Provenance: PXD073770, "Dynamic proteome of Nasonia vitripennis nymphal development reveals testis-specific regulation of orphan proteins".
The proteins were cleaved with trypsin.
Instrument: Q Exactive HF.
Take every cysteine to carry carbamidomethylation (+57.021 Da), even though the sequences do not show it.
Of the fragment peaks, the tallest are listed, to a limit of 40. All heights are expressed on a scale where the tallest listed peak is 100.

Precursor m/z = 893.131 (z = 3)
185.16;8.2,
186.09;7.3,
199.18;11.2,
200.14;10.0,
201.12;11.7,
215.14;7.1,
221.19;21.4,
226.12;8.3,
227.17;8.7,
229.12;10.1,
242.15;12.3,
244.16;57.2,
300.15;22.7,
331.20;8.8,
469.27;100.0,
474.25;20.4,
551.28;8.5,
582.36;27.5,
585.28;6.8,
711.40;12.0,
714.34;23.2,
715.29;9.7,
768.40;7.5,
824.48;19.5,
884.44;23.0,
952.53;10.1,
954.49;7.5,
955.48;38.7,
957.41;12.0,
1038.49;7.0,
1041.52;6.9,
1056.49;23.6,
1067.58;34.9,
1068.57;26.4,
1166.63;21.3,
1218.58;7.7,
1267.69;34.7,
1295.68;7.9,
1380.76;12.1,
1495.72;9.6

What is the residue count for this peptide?
Length: 24 residues.

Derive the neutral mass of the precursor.
Take the m/z, subtract 1.00728, multiply what remains by 3, and you get 2676.371 Da.

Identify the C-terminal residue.
K, that is, lysine.

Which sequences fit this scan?
NAEDGEVIEVLQITVDQLEIPQPK (90%)

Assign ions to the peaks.
mz,ion
186.09,b2
201.12,int(TV)
215.14,int(IT)
226.12,int(PQ)
229.12,int(EV)
242.15,int(LQ)
244.16,y2
469.27,y4
582.36,y5
711.40,y6
715.29,b7
824.48,y7
952.53,y8
957.41,b9
1038.49,b10-H2O
1056.49,b10
1067.58,y9
1166.63,y10
1267.69,y11
1380.76,y12